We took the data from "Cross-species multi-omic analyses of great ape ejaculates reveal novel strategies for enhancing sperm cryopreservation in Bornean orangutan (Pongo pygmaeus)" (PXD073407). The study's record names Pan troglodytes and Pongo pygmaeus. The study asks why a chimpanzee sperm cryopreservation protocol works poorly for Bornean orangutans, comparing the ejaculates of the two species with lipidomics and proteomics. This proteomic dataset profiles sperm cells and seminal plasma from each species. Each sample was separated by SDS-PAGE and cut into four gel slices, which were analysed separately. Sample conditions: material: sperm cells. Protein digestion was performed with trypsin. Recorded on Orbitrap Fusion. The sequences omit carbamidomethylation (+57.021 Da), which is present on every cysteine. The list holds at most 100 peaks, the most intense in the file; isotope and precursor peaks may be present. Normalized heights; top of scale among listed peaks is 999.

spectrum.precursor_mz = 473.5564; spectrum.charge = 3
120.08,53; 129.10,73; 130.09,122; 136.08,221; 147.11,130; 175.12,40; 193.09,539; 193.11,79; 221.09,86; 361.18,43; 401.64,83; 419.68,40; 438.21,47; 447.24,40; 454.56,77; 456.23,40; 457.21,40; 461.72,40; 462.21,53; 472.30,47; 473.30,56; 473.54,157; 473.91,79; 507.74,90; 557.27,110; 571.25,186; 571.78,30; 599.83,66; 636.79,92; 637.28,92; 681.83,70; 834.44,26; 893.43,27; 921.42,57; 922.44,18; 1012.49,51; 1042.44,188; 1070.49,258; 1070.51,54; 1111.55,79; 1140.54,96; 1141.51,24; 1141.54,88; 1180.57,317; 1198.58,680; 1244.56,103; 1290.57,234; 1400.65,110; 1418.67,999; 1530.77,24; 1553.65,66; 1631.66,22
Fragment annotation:
  1198.58 y11
  193.09 a2
  1180.57 y11-H2O
  136.08 immonium Y
  1042.44 b10
  147.11 y1
  130.09 y1-NH3
  221.09 b2
  1111.55 y10
  129.10 y1-H2O
  1012.49 y9
  1141.51 b11
Assignment: GYSVGGLLQEVMK plus a calcium ion in place of two protons (+37.947 Da), site not determined (confidence 0.90)
Measured neutral mass: 1417.647 Da